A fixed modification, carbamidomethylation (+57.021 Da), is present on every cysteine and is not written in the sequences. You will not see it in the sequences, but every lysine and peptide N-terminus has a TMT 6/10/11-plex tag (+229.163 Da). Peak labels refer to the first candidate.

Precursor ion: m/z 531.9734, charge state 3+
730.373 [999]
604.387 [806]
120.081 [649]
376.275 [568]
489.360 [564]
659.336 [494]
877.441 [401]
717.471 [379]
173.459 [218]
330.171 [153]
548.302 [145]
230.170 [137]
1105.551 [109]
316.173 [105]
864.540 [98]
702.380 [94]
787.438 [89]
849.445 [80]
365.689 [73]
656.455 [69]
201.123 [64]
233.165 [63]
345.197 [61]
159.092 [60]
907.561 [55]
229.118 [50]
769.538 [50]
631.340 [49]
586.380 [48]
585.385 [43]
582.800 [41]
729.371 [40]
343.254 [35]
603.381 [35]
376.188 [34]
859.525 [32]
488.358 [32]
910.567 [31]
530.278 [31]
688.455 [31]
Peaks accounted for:
ion	m/z
y1	376.275
y2	489.360
y3	604.387
y4	717.471
y5	864.540
b1	345.197
b3	659.336
b4	730.373
b5	877.441
b7	1105.551
y3-H2O	586.380
a3	631.340
a4	702.380
a5	849.445
internal-LD-CO	201.123
internal-LD	229.118
internal-FLD	376.188
immonium F	120.081
immonium W	159.092
tag ion	230.170
ID: DWQAFLDLK
Match probability: 0.99
PTMs: only the fixed ones; Theoretical neutral mass: 1592.8968 Da

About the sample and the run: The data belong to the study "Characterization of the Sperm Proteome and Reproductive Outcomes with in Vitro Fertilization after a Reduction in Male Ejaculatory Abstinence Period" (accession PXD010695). The biological material was derived from Homo sapiens. Conditions of this sample: material: sperm from semen; clinical group: normal. The digestion used trypsin. Note that the data were acquired on Orbitrap Fusion with HCD fragmentation.